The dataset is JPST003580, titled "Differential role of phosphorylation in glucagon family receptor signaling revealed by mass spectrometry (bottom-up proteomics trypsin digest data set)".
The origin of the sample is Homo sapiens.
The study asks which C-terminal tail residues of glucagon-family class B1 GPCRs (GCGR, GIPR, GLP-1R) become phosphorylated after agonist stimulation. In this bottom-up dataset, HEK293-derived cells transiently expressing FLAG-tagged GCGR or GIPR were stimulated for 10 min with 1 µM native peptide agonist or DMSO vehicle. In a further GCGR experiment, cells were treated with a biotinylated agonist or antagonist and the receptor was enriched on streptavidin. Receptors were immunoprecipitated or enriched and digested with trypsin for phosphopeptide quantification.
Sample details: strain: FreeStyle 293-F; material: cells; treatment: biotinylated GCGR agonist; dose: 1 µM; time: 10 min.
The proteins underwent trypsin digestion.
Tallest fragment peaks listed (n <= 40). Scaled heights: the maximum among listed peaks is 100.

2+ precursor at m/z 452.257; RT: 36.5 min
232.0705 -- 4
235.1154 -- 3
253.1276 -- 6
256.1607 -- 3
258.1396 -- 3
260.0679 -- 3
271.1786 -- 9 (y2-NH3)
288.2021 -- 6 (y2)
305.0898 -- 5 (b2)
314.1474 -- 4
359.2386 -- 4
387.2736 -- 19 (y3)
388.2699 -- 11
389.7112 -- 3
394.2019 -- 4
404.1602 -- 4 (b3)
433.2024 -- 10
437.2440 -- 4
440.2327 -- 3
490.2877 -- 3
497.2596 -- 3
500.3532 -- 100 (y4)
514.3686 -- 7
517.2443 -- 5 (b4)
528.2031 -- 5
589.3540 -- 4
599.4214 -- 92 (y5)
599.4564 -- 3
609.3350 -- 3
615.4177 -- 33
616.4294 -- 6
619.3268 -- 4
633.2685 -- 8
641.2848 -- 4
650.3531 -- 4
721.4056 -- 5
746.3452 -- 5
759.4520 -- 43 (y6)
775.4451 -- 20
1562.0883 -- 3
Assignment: [Carbamidomethyl]-SC[Carbamidomethyl]VIVIR (more likely than not) or [Carbamidomethyl]-SC[Carbamidomethyl]VIVLR (less likely)
Neutral mass: 902.499 Da